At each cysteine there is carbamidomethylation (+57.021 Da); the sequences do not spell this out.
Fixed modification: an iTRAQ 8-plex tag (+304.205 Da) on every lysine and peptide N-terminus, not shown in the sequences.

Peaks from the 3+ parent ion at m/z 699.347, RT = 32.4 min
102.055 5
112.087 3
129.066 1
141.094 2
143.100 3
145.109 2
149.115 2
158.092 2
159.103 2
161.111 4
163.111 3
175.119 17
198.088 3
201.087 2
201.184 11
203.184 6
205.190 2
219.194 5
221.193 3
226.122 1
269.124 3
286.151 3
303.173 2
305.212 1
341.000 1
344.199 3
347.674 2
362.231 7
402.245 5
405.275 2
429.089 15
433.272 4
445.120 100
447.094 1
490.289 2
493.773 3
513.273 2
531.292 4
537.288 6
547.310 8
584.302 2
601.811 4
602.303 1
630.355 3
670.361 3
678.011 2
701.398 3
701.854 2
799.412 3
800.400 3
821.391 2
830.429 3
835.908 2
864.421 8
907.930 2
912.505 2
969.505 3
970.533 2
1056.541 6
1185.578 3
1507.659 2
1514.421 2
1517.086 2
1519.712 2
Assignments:
y1: 175.119
y2: 303.173
y3: 402.245
y4: 531.292
y5(2+): 344.199
y8(2+): 493.773
y9(2+): 537.288
y10(2+): 601.811
y12(2+): 701.854
b1: 362.231
b2: 433.272
b3: 490.289
b4: 547.310
y1-NH3: 158.092
y2-NH3: 286.151
y4-H2O: 513.273
y5-NH3: 670.361
y6-NH3: 799.412
y8-NH3: 969.505
y9-NH3: 1056.541
y10-NH3: 1185.578
b5-CH4SO: 630.355
b6-CH4SO: 701.398
b7-CH4SO: 830.429
a2: 405.275
parent-CH4SO(3+): 678.011
Imm-E: 102.055
Imm-R-NH3: 112.087
intact tag: 305.212
y10(2+) iso1: 602.303
Rank 1: GAGGM(+15.99)AEESGLEREVQR
Reliability: high, 99%
Alternative assignments: none close
Elemental formula: C77[13C]7H142N27[15N]O32S
Theoretical neutral mass: 2095.0271 Da
Backbone bonds with an ion: 13 of 16
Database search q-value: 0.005
Observed mass: 2095.019 Da

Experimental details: Material from Rattus rattus was analysed. Sample details: material: INS-1E insulinoma cells; strain: INS-1E. Digested with trypsin. Which instrument and fragmentation? LTQ Orbitrap Velos and HCD.